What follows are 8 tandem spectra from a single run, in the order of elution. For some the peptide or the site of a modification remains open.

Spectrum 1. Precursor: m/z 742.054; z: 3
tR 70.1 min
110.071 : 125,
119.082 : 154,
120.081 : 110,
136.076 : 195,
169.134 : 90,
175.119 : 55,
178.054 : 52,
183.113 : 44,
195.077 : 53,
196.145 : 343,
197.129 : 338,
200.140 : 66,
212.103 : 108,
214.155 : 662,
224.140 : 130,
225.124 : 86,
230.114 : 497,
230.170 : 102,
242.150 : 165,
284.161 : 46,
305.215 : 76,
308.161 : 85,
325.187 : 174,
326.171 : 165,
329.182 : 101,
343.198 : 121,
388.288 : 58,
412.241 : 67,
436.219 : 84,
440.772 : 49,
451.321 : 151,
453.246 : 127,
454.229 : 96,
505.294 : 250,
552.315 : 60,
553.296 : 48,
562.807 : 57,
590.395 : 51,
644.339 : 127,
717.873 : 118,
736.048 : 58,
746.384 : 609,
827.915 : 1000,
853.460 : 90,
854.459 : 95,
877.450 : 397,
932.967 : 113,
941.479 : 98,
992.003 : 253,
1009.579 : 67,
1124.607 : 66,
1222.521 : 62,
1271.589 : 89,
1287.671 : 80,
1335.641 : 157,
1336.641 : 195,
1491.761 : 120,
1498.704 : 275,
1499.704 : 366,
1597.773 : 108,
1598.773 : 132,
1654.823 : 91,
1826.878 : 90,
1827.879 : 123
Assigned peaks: y1 at 451.321 | y4 2+ at 440.772 | y5 at 1009.579 | y5 2+ at 505.294 | y6 at 1124.607 | y6 2+ at 562.807 | y7 at 1287.671 | y7 2+ at 644.339 | y8 2+ at 717.873 | y9 at 1491.761 | y9 2+ at 746.384 | y10 at 1654.823 | y10 2+ at 827.915 | y11 2+ at 877.450 | y12 2+ at 941.479 | y13 2+ at 992.003 | b2 at 242.150 | b3 at 343.198 | y2-NH3 at 590.395 | y12-NH3 2+ at 932.967 | b2-H2O at 224.140 | b2-NH3 at 225.124 | b3-H2O at 325.187 | b3-NH3 at 326.171 | b4-H2O at 453.246 | b4-NH3 at 454.229 | b5-H2O at 552.315 | b5-NH3 at 553.296 | a2 at 214.155 | prec-H2O 3+ at 736.048 | internal TQ-H2O at 212.103 | internal TQ at 230.114 | internal TQV at 329.182 | immonium F at 120.081 | immonium Y at 136.076 | tag ion at 305.215
Matches:
1. QITQVYGFYDEC[Carbamidomethyl]LRK[TMTpro] (99%)
Modified residues: carbamidomethylation on C12 and a TMTpro tag on K15 | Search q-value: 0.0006

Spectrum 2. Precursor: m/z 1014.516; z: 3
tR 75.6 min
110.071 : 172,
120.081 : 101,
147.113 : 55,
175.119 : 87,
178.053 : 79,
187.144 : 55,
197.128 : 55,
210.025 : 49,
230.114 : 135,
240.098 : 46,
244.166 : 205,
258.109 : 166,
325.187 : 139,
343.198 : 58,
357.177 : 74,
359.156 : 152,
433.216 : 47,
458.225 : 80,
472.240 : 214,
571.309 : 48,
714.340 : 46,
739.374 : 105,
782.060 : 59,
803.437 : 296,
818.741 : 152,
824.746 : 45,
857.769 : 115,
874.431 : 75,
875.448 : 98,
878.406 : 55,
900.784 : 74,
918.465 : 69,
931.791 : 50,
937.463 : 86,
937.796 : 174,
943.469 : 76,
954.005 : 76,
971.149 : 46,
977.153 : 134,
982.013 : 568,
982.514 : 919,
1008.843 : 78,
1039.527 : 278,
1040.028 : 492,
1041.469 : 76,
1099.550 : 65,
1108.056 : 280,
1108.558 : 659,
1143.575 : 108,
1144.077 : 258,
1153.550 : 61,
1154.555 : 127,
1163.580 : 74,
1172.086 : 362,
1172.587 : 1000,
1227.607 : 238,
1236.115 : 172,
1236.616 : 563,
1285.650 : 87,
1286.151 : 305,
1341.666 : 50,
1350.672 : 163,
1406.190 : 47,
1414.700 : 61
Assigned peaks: y1 at 175.119 | y5 at 433.216 | y9 at 803.437 | y10 at 918.465 | y20 2+ at 982.013 | y21 2+ at 1039.527 | y22 2+ at 1108.056 | y23 2+ at 1143.575 | y24 2+ at 1172.086 | y25 2+ at 1236.115 | y26 2+ at 1285.650 | b3 at 343.198 | b4 at 472.240 | b5 at 571.309 | y22-NH3 2+ at 1099.550 | y24-NH3 2+ at 1163.580 | y25-NH3 2+ at 1227.607 | y27-NH3 2+ at 1341.666 | b2-H2O at 197.128 | b3-H2O at 325.187 | a2 at 187.144 | prec-NH3 3+ at 1008.843 | internal QEV at 357.177 | internal TQE at 359.156 | internal TQEV at 458.225 | immonium H at 110.071 | immonium F at 120.081 | y20 2+ 13C at 982.514 | y21 2+ 13C at 1040.028 | y22 2+ 13C at 1108.558 | y23 2+ 13C at 1144.077
Matches:
1. ITQEVQGAHDGGVFALC[Carbamidomethyl]ALRDGTLVSGGGR (90%)
Modified residues: carbamidomethylation on C17 | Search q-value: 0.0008 | Protein: Echinoderm microtubule-associated protein-like 2 (Eml2, Q7TNG5) | Protein positions: 285-314 | Species: Mus musculus

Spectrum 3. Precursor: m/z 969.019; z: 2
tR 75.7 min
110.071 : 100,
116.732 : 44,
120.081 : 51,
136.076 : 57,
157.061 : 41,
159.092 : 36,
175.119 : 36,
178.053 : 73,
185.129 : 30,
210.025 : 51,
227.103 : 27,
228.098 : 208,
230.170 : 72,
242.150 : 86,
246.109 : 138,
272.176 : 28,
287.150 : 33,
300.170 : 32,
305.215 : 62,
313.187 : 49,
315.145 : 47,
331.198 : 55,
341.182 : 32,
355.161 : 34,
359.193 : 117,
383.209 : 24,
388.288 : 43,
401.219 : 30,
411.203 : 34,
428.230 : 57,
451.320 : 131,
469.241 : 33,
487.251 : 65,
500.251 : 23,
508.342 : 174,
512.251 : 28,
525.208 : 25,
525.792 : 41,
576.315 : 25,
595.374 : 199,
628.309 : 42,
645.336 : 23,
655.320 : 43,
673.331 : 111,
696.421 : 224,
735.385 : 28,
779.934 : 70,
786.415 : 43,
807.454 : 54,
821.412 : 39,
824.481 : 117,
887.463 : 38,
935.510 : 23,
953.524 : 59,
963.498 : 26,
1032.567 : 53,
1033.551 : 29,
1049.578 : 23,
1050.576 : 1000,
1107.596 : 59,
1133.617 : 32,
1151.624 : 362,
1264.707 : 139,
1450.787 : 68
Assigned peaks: y1 at 451.320 | y2 at 508.342 | y3 at 595.374 | y4 at 696.421 | y5 at 824.481 | y6 at 953.524 | y7 at 1050.576 | y7 2+ at 525.792 | y8 at 1151.624 | y8 2+ at 576.315 | y9 at 1264.707 | y10 at 1450.787 | b3 at 246.109 | b4 at 359.193 | b5 at 487.251 | b6 at 673.331 | b7 at 786.415 | b8 at 887.463 | y5-NH3 at 807.454 | y6-H2O at 935.510 | y7-H2O at 1032.567 | y7-NH3 at 1033.551 | y8-H2O at 1133.617 | b2-H2O at 157.061 | b3-H2O at 228.098 | b4-H2O at 341.182 | b5-H2O at 469.241 | b6-H2O at 655.320 | a4 at 331.198 | a6 at 645.336 | internal AL at 185.129 | internal PE at 227.103 | internal LQ at 242.150 | internal WL-CO at 272.176 | internal QW-CO at 287.150 | internal WL at 300.170 | internal ALQ at 313.187 | internal QW at 315.145 | internal PEQ at 355.161 | internal WLT-H2O at 383.209 | internal WLT at 401.219 | internal LQW at 428.230 | immonium W at 159.092 | tag ion at 305.215
Matches:
1. SSALQWLTPEQTSGK[TMTpro] (99%)
Modified residues: a TMTpro tag on K15 | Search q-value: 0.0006 | Protein: Leukotriene A-4 hydrolase (Lta4h, P24527) | Protein positions: 113-127 | Species: Mus musculus

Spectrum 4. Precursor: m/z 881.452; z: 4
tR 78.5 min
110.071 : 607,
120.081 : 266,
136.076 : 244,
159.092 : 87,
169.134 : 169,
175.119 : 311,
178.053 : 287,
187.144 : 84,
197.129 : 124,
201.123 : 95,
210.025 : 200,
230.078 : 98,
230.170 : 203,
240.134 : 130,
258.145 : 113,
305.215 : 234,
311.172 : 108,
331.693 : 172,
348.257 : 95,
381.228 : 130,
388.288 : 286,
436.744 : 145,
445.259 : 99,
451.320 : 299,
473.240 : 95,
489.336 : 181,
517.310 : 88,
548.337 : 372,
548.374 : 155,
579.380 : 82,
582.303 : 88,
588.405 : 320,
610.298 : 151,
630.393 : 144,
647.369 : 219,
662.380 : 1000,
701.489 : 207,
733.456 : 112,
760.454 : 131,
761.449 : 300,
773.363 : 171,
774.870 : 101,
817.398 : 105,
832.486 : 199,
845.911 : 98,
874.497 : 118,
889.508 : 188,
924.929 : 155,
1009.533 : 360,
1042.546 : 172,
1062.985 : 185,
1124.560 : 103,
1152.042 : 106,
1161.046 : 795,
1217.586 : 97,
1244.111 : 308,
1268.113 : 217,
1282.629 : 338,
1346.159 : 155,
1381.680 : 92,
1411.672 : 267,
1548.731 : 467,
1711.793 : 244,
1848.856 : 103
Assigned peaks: y1 at 175.119 | y5 at 517.310 | y6 at 630.393 | y9 at 1009.533 | y10 at 1124.560 | y12 at 1282.629 | y13 at 1411.672 | y14 at 1548.731 | y14 2+ at 774.870 | y15 at 1711.793 | y16 at 1848.856 | y16 2+ at 924.929 | y18 2+ at 1062.985 | y20 2+ at 1161.046 | y21 2+ at 1217.586 | y22 2+ at 1268.113 | y24 2+ at 1346.159 | y25 2+ at 1381.680 | b2 at 548.337 | b3 at 662.380 | b3 2+ at 331.693 | b4 at 761.449 | b4 2+ at 381.228 | b5 at 832.486 | b6 at 889.508 | b6 2+ at 445.259 | y20-H2O 2+ at 1152.042 | b6-NH3 2+ at 436.744 | a4 at 733.456 | internal PV-CO at 169.134 | internal PV at 197.129 | internal VT at 201.123 | internal DN at 230.078 | internal GVT-H2O at 240.134 | internal GVT at 258.145 | internal PVFE at 473.240 | internal PVFEH at 610.298 | internal PVFEHY at 773.363 | immonium H at 110.071 | immonium F at 120.081 | immonium Y at 136.076 | tag ion at 305.215
Matches:
1. K[TMTpro]DNVAGVTLPVFEHYHEGTDSYELTGLAR (99%)
Modified residues: a TMTpro tag on K1 | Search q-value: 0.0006 | Protein: V-type proton ATPase subunit D (Atp6v1d, P57746) | Protein positions: 98-126 | Species: Mus musculus

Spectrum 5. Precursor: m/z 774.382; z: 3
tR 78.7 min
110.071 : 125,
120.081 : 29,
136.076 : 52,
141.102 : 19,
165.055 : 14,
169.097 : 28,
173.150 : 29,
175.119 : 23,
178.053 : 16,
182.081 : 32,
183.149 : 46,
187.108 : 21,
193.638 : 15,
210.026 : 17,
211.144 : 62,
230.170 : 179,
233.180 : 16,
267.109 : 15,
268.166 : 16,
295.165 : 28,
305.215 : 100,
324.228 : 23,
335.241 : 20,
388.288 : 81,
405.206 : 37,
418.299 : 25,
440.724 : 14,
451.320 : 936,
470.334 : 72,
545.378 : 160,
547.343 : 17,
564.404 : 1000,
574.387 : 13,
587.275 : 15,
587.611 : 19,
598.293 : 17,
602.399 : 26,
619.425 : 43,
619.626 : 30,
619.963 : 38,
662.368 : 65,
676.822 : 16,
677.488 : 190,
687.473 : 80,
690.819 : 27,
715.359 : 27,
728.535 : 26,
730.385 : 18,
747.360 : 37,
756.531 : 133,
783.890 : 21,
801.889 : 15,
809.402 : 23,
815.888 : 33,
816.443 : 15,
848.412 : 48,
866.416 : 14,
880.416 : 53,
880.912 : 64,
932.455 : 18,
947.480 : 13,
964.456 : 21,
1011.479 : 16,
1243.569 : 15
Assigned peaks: y1 at 182.081 | y2 at 295.165 | b1 at 418.299 | b2 at 547.343 | b3 at 662.368 | b4 at 809.402 | b6 at 1011.479 | b8 at 1243.569 | b9 2+ at 690.819 | b10 2+ at 747.360 | b11 2+ at 815.888 | b12 2+ at 880.416 | b14 2+ at 964.456 | b5-CH4SO at 816.443 | b6-CH4SO at 947.480 | immonium H at 110.071 | immonium Y at 136.076 | tag ion at 305.215 | b12 2+ 13C at 880.912
Matches:
1. [TMTpro]-IEDM[Oxidation]AMMTHLHEPAVLY (90%)
Modified residues: a TMTpro tag on the N-terminus and oxidation on M4 | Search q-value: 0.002

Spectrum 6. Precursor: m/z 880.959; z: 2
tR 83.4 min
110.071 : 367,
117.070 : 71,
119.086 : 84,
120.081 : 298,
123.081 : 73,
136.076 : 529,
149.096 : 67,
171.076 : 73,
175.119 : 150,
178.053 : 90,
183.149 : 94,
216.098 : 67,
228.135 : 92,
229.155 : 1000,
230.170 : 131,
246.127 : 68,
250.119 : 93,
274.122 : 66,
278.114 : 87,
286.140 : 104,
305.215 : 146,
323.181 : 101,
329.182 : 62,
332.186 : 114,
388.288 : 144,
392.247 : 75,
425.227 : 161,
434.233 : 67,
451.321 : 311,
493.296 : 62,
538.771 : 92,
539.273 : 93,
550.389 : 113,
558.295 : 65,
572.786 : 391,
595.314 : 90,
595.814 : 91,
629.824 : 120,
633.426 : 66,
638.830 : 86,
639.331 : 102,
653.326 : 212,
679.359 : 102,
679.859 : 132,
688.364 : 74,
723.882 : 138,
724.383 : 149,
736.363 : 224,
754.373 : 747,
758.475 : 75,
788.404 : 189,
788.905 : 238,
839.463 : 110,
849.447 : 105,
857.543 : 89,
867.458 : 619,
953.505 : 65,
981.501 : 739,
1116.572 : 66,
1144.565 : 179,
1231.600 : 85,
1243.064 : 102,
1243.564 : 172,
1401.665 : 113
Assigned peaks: y2 at 229.155 | b1 at 392.247 | b2 at 493.296 | b3 at 653.326 | b4 at 754.373 | b5 at 867.458 | b6 at 981.501 | b7 at 1144.565 | b8 at 1231.600 | b4-H2O at 736.363 | b5-H2O at 849.447 | b10-H2O at 1401.665 | a5 at 839.463 | a6 at 953.505 | a7 at 1116.572 | internal IN at 228.135 | internal NY-CO at 250.119 | internal NY at 278.114 | internal TIN at 329.182 | immonium Y at 136.076 | tag ion at 305.215
Matches:
1. [TMTpro]-STC[Carbamidomethyl]TINYSTSLPL (99%)
Modified residues: a TMTpro tag on the N-terminus and carbamidomethylation on C3 | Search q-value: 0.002 | Protein: Alpha-aminoadipic semialdehyde dehydrogenase (Aldh7a1, Q9DBF1) | Protein positions: 520-532 | Species: Mus musculus

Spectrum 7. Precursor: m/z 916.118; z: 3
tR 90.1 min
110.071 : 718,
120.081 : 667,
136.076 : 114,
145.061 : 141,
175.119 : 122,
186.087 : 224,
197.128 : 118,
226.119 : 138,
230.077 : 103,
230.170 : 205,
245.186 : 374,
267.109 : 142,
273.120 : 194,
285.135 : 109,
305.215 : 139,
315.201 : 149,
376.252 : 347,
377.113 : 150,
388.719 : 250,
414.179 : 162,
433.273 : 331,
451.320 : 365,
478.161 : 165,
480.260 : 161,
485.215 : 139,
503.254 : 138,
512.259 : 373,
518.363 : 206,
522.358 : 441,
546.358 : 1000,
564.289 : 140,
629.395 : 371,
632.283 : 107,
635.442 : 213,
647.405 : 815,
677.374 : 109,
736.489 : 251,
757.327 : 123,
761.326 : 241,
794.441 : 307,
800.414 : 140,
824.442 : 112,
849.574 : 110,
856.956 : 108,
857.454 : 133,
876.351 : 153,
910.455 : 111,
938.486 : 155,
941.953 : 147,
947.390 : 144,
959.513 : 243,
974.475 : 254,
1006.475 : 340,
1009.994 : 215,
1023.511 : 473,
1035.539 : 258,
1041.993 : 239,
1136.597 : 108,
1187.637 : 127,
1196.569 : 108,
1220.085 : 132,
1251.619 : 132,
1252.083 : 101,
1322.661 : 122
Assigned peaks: y2 at 245.186 | b1 at 376.252 | b2 at 433.273 | b3 at 546.358 | b4 at 647.405 | b5 at 794.441 | b7 at 1023.511 | b8 at 1136.597 | b9 at 1251.619 | b10 at 1322.661 | b14 2+ at 941.953 | b15 2+ at 1006.475 | b16 2+ at 1041.993 | b4-H2O at 629.395 | b7-CH4SO at 959.513 | a3 at 518.363 | internal SG at 145.061 | internal GQ at 186.087 | internal ND at 230.077 | internal HE at 267.109 | internal SGQ at 273.120 | internal FH at 285.135 | internal M[Oxidation]ND at 377.113 | internal EFH at 414.179 | internal TM[Oxidation]ND at 478.161 | internal FHEA at 485.215 | immonium H at 110.071 | immonium F at 120.081 | tag ion at 305.215
Matches:
1. [TMTpro]-AGLTM[Oxidation]NDIDAFEFHEAFSGQIL (99%)
Modified residues: a TMTpro tag on the N-terminus and oxidation on M5 | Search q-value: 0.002 | Protein: Trifunctional enzyme subunit beta, mitochondrial (Hadhb, Q99JY0) | Protein positions: 367-388 | Species: Mus musculus

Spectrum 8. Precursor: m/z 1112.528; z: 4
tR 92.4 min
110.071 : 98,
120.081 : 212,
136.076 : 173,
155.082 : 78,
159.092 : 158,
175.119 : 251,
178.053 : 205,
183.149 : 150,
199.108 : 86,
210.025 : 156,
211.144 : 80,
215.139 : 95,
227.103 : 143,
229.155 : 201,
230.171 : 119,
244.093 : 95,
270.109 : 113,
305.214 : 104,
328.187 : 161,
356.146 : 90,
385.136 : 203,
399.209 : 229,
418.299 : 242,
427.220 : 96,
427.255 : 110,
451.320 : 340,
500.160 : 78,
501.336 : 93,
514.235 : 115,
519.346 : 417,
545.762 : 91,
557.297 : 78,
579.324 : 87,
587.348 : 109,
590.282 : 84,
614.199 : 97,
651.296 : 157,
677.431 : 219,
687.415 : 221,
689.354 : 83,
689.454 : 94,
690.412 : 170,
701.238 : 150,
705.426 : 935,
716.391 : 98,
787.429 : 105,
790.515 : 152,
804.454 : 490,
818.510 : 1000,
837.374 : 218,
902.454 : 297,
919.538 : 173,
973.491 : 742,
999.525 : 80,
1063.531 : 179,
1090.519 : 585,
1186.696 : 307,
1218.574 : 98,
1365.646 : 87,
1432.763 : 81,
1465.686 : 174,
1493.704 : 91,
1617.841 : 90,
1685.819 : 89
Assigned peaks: y1 at 175.119 | y3 at 399.209 | y4 at 514.235 | y5 at 651.296 | y6 at 837.374 | y9 at 1090.519 | y9 2+ at 545.762 | y10 at 1218.574 | y11 at 1365.646 | y12 at 1493.704 | b1 at 418.299 | b2 at 519.346 | b3 at 705.426 | b4 at 818.510 | b2-H2O at 501.336 | b3-H2O at 687.415 | a3 at 677.431 | a4 at 790.515 | internal PG at 155.082 | internal IP-CO at 183.149 | internal IP at 211.144 | internal IT at 215.139 | internal DQ at 244.093 | internal PGD at 270.109 | internal PGDD at 385.136 | internal PITD at 427.220 | internal PITDY at 590.282 | internal PITDYV at 689.354 | immonium H at 110.071 | immonium F at 120.081 | immonium Y at 136.076 | immonium W at 159.092 | tag ion at 305.214
Matches:
1. [TMTpro]-LTWIPGDDNN[Deamidated]SPITDYVVQFEEDQFQPGVWHDHSR (30%)
2. [TMTpro]-LTWIPGDDN[Deamidated]NSPITDYVVQFEEDQFQPGVWHDHSR (30%)
3. [TMTpro]-LTWIPGDDNNSPITDYVVQ[Deamidated]FEEDQFQPGVWHDHSR (20%)
These differ only in where the modification sits.

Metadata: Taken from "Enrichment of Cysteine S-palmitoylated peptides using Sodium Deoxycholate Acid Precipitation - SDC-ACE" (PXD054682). Species listed for the study: Acyrthosiphon pisum and Mus musculus. Conditions of this sample: material: tissue membrane protein fraction (pooled TMT mix of six tissues); tmt channels: kidney, heart, brain, liver, brown adipose tissue, white adipose tissue (2 replicates each), tissue mixture; extract: SDC-ACE enriched de-palmitoylated peptides; method: TMTpro labelling, high pH RP fractionation, Orbitrap Exploris 480, HCD; fraction: high pH fraction 04. The protein sample was treated with trypsin for digestion. Precursor fragmentation: HCD.